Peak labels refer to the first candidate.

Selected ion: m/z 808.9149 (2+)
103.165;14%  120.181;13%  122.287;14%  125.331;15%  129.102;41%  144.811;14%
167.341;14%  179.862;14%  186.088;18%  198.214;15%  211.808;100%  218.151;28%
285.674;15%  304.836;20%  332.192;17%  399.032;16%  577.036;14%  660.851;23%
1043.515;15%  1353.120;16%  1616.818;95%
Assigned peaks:
  129.102 y1-H2O
  218.151 y2
  332.192 y3
  1043.515 b9
  1616.818 parent
Candidate: EARQESQTLIENAK - 0.60

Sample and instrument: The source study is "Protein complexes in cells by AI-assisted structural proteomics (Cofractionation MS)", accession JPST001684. The sample was obtained from Bacillus subtilis subsp. subtilis str. 168. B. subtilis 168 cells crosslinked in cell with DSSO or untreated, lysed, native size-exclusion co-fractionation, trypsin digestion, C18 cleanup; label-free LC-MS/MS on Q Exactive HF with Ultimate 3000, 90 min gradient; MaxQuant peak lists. Conditions of this sample: strain: 168. Digest: trypsin.